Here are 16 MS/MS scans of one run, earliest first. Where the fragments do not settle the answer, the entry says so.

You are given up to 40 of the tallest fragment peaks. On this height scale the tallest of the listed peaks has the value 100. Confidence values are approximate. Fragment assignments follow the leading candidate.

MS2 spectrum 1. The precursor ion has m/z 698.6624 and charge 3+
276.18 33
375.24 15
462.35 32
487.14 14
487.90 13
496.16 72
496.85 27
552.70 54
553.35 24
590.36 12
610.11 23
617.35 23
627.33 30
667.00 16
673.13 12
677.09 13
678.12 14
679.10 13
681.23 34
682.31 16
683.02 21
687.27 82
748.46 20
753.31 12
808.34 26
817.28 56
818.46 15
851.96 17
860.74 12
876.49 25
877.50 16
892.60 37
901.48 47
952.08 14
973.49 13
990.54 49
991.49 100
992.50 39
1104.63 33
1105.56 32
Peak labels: 276.18 is y2 | 375.24 is y3 | 462.35 is y4 | 496.16 is y9^2 | 552.70 is b8^2 or y10^2 | 590.36 is y5 | 610.11 is y11^2 | 617.35 is b4 | 748.46 is b5 | 753.31 is b12^2 | 817.28 is b13^2 | 818.46 is y7 | 860.74 is b14^2 | 876.49 is b6 | 877.50 is b6 M+1 | 973.49 is b7-18 or y9-17 | 990.54 is y9 | 991.49 is b7 | 992.50 is b7 M+1 | 1104.63 is b8
Sequence: (tmt)-SQGDMQDLN(deam)GNNQSVTR
Confidence: 0.55
Other possibilities: (tmt)-SQGDMQ(deam)DLNGNNQSVTR (0.30)

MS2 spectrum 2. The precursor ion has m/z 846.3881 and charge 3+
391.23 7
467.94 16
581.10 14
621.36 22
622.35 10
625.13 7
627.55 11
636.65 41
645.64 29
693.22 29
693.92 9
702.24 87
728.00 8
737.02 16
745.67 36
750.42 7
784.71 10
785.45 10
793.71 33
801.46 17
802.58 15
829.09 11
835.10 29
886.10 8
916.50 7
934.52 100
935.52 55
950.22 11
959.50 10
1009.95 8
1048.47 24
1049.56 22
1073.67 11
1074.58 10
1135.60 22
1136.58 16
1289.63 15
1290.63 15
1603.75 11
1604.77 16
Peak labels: 391.23 is y3 | 467.94 is y8^2 | 621.36 is y5 | 622.35 is y5 M+1 | 625.13 is y11^2 | 636.65 is b10-18^2 | 645.64 is b10^2 | 702.24 is b11^2 | 745.67 is b12^2 | 750.42 is y6 | 793.71 is b13-18^2 | 801.46 is b5 | 916.50 is y8-18 | 934.52 is y8 | 935.52 is y8 M+1 | 950.22 is b16-18^2 or y17^2 | 959.50 is b7 | 1009.95 is b17^2 | 1048.47 is y9 | 1073.67 is b8 | 1135.60 is y10 | 1136.58 is y10 M+1 | 1289.63 is b10 | 1290.63 is b10 M+1 | 1603.75 is b13
Sequence: (tmt)-YTSGYGTNSELSNPSETESER
Confidence: 0.99

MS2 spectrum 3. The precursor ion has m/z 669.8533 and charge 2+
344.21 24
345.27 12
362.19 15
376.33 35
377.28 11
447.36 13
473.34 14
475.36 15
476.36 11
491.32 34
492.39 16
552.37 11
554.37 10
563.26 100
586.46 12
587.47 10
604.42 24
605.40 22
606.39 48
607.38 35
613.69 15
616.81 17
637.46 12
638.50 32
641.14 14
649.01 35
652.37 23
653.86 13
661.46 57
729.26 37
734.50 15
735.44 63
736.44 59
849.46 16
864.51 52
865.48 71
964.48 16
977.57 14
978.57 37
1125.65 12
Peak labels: 344.21 is b3-18 | 362.19 is b3 | 376.33 is y1 | 377.28 is y1 M+1 | 447.36 is a4 | 473.34 is y2-18 | 475.36 is b4 | 491.32 is y2 | 563.26 is y7^2 | 586.46 is b5-18 | 604.42 is b5 | 606.39 is y3 | 735.44 is y4 | 864.51 is y5 | 977.57 is y6
Sequence: LTFLEEDDK(tmt)
Confidence: 0.99

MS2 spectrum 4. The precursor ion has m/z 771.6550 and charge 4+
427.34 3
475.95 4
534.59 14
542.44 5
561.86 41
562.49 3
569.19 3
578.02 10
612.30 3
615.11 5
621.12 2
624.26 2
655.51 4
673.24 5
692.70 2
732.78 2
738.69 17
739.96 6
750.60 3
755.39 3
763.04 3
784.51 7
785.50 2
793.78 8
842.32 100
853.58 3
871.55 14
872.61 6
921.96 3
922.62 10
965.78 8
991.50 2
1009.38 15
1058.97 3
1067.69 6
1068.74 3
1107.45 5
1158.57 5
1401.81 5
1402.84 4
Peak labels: 534.59 is b8^2 | 542.44 is b3 | 561.86 is y13^3 | 578.02 is b9^2 | 655.51 is b4 | 738.69 is y18^3 | 784.51 is b5 | 785.50 is b5 M+1 | 842.32 is y13^2 | 853.58 is b6-18 | 871.55 is b6 | 872.61 is b6 M+1 | 921.96 is y14^2 | 965.78 is y15^2 | 1009.38 is y16^2 | 1067.69 is b8 | 1068.74 is b8 M+1 | 1158.57 is y8-17 | 1401.81 is b11 | 1402.84 is b11 M+1
Sequence: (tmt)-QAILESPVSSC(cam)PPELANHPDAQHK(tmt)
Confidence: 0.90

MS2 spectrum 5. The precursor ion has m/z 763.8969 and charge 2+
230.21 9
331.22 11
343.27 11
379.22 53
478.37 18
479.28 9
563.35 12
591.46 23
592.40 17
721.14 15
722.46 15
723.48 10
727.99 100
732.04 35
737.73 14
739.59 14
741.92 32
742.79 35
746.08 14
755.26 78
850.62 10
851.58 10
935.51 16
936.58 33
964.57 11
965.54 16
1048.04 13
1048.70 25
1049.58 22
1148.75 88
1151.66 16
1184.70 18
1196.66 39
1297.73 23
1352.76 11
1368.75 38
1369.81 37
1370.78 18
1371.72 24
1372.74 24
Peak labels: 331.22 is b1 | 478.37 is b2 | 563.35 is a3 | 591.46 is b3 | 722.46 is b4 | 755.26 is precursor-17^2 | 850.62 is b5 | 935.51 is y7 | 964.57 is b6 | 1048.70 is y8
Sequence: (tmt)-TFIMQNWNSR isolated at M+1
Confidence: 0.40
Other possibilities: (tmt)-TFIMQN(deam)WNSR (0.35); (tmt)-TFIMQ(deam)NWNSR (0.20)

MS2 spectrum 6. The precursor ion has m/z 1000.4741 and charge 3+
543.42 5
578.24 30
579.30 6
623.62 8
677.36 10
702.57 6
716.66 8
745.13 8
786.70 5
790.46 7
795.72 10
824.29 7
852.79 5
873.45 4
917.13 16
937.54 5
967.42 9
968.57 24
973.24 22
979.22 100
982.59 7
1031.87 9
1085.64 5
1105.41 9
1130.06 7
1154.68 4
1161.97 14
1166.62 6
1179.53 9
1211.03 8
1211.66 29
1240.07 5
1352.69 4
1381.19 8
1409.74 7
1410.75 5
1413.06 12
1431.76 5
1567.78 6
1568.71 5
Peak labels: 543.42 is b8^2 | 578.24 is y5 | 579.30 is y5 M+1 | 623.62 is b9^2 | 677.36 is y6 | 716.66 is b10^2 | 745.13 is b11^2 | 790.46 is y7 | 795.72 is b12^2 | 917.13 is b15^2 | 937.54 is y8 | 967.42 is b16^2 | 1031.87 is b17^2 | 1085.64 is b8 | 1105.41 is b18^2 | 1161.97 is b19^2 | 1166.62 is y10 | 1211.03 is b20^2 | 1352.69 is y12 | 1409.74 is y13 | 1410.75 is y13 M+1 | 1413.06 is b24^2 | 1431.76 is b10 | 1567.78 is y15 | 1568.71 is y15 M+1
Sequence: (tmt)-REEAVSALC(cam)WGTGGETQM(ox)LVGC(cam)ADR isolated at M+1
Confidence: 0.98

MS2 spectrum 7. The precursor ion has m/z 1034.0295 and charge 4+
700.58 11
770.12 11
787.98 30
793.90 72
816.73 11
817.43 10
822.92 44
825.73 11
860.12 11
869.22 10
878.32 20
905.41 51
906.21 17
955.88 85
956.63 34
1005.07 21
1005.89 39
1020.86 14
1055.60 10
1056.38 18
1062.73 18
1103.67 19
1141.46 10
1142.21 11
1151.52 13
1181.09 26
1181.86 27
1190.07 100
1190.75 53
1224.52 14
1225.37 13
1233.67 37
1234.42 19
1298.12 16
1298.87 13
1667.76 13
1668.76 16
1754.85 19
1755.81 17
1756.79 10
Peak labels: 700.58 is y4 or y8^2 | 793.90 is y18^3 | 817.43 is b5-18 | 822.92 is y19^3 | 905.41 is y12^2 | 955.88 is y13^2 | 1005.07 is y14^2 | 1055.60 is y15^2 | 1062.73 is b18^2 | 1141.46 is y17^2 | 1151.52 is b8 | 1190.07 is y18^2 | 1233.67 is y19^2 | 1298.12 is y20^2 | 1667.76 is b13 | 1668.76 is b13 M+1 | 1754.85 is b14 | 1755.81 is b14 M+1
Sequence: (tmt)-C(cam)ESDNTTNGC(cam)GLESPGNTVTPVNVNEVK(tmt)PINK(tmt) isolated at M+1
Confidence: 0.70
Other possibilities: (tmt)-C(cam)ESDNTTNGC(cam)GLESPGN(deam)TVTPVNVNEVK(tmt)PINK(tmt) (0.05)

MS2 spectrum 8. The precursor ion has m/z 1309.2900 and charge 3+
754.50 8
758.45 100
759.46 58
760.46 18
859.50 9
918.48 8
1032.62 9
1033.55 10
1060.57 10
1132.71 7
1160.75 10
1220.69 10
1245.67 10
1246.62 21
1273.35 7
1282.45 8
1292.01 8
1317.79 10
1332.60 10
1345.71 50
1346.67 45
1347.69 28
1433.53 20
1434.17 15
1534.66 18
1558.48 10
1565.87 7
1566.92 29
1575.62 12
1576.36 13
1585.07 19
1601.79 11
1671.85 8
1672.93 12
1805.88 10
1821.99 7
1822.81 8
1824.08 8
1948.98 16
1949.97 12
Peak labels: 754.50 is b6 | 758.45 is y6 | 759.46 is y6 M+1 | 859.50 is y7 | 1032.62 is b8 | 1060.57 is y9 | 1132.71 is a10 | 1160.75 is b10 | 1245.67 is y11 | 1317.79 is a12 | 1345.71 is b12 | 1346.67 is b12 M+1
Sequence: (tmt)-GQPGNAYDGAGQPSAAYLSMSQGAVANANSTPPPYER isolated at M+2
Confidence: 0.80

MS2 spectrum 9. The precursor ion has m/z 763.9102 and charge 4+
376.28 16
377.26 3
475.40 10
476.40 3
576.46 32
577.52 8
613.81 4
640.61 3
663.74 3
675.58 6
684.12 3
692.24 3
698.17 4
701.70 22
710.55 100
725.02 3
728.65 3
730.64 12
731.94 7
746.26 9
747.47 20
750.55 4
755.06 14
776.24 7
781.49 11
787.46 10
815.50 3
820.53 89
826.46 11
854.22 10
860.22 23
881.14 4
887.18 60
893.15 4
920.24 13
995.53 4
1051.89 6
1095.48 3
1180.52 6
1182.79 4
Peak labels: 376.28 is y1 | 475.40 is y2 | 476.40 is y2 M+1 | 576.46 is y3 | 577.52 is y3 M+1 | 640.61 is b9^2 | 675.58 is y4 | 684.12 is b10^2 | 747.47 is b5-18 | 815.50 is b13-18^2 | 854.22 is y22^3 | 881.14 is b14^2 | 887.18 is y15^2
Sequence: (tmt)-FDGSENRPFSPSPLNNISSTVTVK(tmt) isolated at M+1
Confidence: 0.80
Other possibilities: (tmt)-FDGSENRPFSPSPLNN(deam)ISSTVTVK(tmt) (0.05); (tmt)-FDGSENRPFSPSPLN(deam)NISSTVTVK(tmt) (0.05)

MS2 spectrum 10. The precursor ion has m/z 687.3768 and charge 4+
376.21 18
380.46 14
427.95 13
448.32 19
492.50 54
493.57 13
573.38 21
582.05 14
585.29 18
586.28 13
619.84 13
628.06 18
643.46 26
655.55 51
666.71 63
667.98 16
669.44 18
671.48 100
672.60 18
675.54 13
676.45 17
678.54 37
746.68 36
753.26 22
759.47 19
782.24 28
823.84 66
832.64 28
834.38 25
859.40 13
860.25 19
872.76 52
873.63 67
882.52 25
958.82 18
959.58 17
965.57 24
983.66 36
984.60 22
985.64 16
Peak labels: 448.32 is y3 | 492.50 is y8^2 | 573.38 is b4 | 585.29 is y4 | 628.06 is y11^2 | 675.54 is y12-18^2 | 746.68 is b11^2 | 753.26 is y13^2 | 759.47 is b5 | 782.24 is b12^2 | 832.64 is b13^2 | 983.66 is y8 | 984.60 is y8 M+1
Sequence: (tmt)-ASNAWILQQHIATVPSLTHLC(cam)R isolated at M+1
Confidence: 0.98

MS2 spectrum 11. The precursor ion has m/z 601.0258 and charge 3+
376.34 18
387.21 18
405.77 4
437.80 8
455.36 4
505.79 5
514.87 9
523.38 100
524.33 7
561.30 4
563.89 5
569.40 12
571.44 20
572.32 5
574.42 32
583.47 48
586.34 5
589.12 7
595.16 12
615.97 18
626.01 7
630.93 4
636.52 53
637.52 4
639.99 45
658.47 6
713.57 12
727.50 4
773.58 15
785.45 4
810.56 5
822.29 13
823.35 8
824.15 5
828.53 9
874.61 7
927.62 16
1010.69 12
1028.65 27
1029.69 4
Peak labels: 376.34 is y1 | 405.77 is b6-18^2 | 437.80 is y5^2 | 455.36 is b7-18^2 | 514.87 is b8^2 | 523.38 is y2 | 524.33 is y2 M+1 | 571.44 is b3 | 574.42 is b9-18^2 | 583.47 is b9^2 | 595.16 is precursor-18^3 | 615.97 is y9^2 | 630.93 is b10-18^2 | 636.52 is y3 | 637.52 is y3 M+1 | 639.99 is b10^2 | 658.47 is b4 | 713.57 is b11^2 | 727.50 is b5 | 773.58 is y4 | 810.56 is b6-18 | 828.53 is b6 | 874.61 is y5 | 927.62 is b7 | 1010.69 is b8-18 | 1028.65 is b8 | 1029.69 is b8 M+1
Sequence: (tmt)-LLDSS(-h2o)TVTHLFK(tmt)
Confidence: 0.55
Other possibilities: (tmt)-LLDSST(-h2o)VTHLFK(tmt) (0.35)

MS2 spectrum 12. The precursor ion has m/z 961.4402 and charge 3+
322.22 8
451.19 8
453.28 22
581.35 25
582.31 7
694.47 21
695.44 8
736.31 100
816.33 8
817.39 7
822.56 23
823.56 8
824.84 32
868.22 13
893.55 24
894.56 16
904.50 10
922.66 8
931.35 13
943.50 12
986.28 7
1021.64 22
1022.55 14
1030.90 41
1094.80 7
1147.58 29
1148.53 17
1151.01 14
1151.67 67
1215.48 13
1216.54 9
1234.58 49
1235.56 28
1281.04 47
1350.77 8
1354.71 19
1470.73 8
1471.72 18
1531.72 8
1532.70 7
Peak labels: 322.22 is y2 | 453.28 is y3 | 581.35 is y4 | 582.31 is y4 M+1 | 694.47 is y5 | 695.44 is y5 M+1 | 822.56 is y6 | 823.56 is y6 M+1 | 824.84 is y14^2 | 868.22 is y15^2 | 893.55 is y7 | 894.56 is y7 M+1 | 904.50 is b6 | 931.35 is b15^2 | 986.28 is b16-18^2 | 1021.64 is y8 | 1022.55 is y8 M+1 | 1030.90 is b17^2 | 1094.80 is b18^2 | 1147.58 is b8 | 1148.53 is b8 M+1 | 1151.01 is b19^2 | 1215.48 is b20^2 | 1234.58 is b9 | 1235.56 is b9 M+1 | 1281.04 is b21^2 | 1350.77 is y11 | 1531.72 is b12 | 1532.70 is b12 M+1
Sequence: (tmt)-ADDDEENESPAETDLQAQLQMFR isolated at M+1
Confidence: 0.70
Other possibilities: (tmt)-ADDDEEN(deam)ESPAETDLQAQLQMFR (0.30)

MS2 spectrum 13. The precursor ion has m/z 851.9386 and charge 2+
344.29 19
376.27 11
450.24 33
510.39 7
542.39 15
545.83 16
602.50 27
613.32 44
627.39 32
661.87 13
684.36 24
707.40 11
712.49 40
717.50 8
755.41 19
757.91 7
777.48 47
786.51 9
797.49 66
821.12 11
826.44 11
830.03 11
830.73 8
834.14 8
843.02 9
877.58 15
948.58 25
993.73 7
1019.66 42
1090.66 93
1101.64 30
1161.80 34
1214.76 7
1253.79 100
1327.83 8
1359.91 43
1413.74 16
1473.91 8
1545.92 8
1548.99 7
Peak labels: 450.24 is y4 | 613.32 is y5 | 684.36 is y6 | 755.41 is y7 | 826.44 is y8 | 843.02 is precursor-18^2 | 877.58 is b6 | 948.58 is b7 | 1019.66 is b8 | 1090.66 is b9 | 1253.79 is b10 | 1413.74 is b11
Sequence: (tmt)-VGLTNYAAAYC(cam)TGL
Confidence: 0.90

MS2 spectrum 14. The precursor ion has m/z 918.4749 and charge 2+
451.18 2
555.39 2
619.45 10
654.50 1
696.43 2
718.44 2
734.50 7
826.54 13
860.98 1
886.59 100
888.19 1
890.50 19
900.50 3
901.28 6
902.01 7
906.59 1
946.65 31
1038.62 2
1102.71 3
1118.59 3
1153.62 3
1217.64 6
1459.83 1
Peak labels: 619.45 is b3 or y5 | 718.44 is b4 | 734.50 is y6 | 890.50 is b6 | 946.65 is y8 | 1102.71 is b8 | 1118.59 is y10 | 1459.83 is y13
Sequence: (tmt)-M(ox)LEVGDPDDLAFLR
Confidence: 0.90

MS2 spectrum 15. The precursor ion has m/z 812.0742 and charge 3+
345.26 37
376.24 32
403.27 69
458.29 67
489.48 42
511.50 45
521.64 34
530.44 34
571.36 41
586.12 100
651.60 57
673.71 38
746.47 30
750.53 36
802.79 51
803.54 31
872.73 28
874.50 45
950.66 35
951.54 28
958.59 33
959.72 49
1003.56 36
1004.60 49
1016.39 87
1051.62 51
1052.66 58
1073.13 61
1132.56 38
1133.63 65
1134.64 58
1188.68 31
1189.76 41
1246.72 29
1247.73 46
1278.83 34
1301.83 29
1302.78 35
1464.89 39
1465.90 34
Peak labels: 345.26 is b1 | 403.27 is y3 | 458.29 is b2 | 651.60 is b10^2 | 746.47 is y6 | 802.79 is y13^2 | 874.50 is y7 | 950.66 is b15-18^2 | 958.59 is b7 | 959.72 is b15^2 | 1003.56 is y8 | 1016.39 is b16^2 | 1132.56 is y9 | 1188.68 is b9 | 1301.83 is b10
Sequence: (tmt)-DIALGMQTEIEEQDDILDR isolated at M+1
Confidence: 0.99

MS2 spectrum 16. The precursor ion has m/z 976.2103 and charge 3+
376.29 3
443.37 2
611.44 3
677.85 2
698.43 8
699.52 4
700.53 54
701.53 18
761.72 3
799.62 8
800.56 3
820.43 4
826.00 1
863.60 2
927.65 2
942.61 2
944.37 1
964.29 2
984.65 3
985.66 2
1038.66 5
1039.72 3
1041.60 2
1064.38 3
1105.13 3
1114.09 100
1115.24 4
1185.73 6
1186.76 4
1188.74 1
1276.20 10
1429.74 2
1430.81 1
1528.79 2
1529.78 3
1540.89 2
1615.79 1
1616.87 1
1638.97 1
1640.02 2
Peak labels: 376.29 is y1 | 443.37 is b2 | 611.44 is b4 | 698.43 is b5 | 699.52 is b5 M+1 | 700.53 is y4 | 701.53 is y4 M+1 | 761.72 is b14-18^2 | 799.62 is y5 | 800.56 is y5 M+1 | 863.60 is b16^2 | 927.65 is y6 | 984.65 is y7 | 985.66 is y7 M+1 | 1038.66 is b9 | 1039.72 is b9 M+1 | 1064.38 is b20^2 | 1185.73 is b10 | 1186.76 is b10 M+1 | 1638.97 is b15
Sequence: (tmt)-VNPASPSGVFPASVVSSEGQVPNLK(tmt) isolated at M+1
Confidence: 0.98

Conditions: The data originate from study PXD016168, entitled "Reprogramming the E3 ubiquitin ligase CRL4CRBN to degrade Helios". The sample derives from Homo sapiens. Sample details: run type: fraction series; strain: Jurkat; material: cells; health: T-cell acute lymphoblastic leukemia cell line; time: 4 hours; tmt channels: vehicle (DMSO) x3, ALV1 1 µM, ALV2 1 µM; fraction: 16. The digesting enzyme was trypsin. Precursors were fragmented using CID; instrument: Orbitrap Fusion Lumos. Fragment tolerance: 0.5 m/z.